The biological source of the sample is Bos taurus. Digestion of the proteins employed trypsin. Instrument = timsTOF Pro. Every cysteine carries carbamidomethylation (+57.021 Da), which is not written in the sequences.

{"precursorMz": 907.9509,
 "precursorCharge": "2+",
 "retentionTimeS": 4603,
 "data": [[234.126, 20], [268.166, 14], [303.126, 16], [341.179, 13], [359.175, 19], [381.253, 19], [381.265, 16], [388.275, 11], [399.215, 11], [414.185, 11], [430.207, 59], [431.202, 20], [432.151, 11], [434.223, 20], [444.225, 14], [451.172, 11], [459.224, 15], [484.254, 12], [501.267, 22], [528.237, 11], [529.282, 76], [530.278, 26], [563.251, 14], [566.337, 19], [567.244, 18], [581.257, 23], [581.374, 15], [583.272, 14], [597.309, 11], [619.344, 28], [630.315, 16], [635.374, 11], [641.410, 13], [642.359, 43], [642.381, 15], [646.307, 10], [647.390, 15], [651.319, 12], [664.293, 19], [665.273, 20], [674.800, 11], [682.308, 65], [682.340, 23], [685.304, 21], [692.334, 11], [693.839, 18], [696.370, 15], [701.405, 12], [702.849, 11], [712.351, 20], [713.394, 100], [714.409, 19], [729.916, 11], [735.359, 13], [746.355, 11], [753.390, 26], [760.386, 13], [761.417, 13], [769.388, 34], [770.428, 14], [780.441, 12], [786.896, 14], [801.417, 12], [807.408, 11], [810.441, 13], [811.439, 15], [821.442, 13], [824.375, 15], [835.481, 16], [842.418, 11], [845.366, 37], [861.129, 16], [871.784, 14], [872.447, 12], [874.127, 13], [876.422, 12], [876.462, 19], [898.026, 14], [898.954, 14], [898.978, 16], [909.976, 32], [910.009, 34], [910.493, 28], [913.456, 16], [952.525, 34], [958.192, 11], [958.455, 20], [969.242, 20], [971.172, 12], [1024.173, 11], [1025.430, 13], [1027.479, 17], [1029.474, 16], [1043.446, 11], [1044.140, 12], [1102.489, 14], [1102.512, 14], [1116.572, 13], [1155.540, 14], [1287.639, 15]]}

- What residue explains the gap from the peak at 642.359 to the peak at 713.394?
  The distance between the peaks is 71.035, which fits the residue mass of alanine (A), 71.037.

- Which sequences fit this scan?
  1. NFPAVLAGSLYTM[+15.9949]SSQL: 0.99

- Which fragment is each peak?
  a2	234.126
int. PAV	268.166
b3	359.175
b4	430.207
y4	434.223
b5	529.282
y5-H2O	563.251
y5	581.257
b6	642.359
y6-H2O	664.293
y6-NH3	665.273
y6	682.308
b7-NH3	696.370
b7	713.394
b8-NH3	753.390
b8	770.428
y7	845.366
parent-H2O++	898.954
b10-H2O	952.525
y8	958.455
y9-H2O	1027.479
y10	1102.512
b11-NH3	1116.572
y11-H2O	1155.540

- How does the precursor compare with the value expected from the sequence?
  The calculated value is m/z 907.9533, and the resulting error is -2.6 ppm.

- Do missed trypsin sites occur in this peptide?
  None.

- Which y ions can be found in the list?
  y4, y5, y6, y7, y8 and y10.

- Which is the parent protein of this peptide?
  Ig-like domain-containing protein (A5D7Q2), residues 196 to 212; the same sequence is also encoded elsewhere (other genes: 1).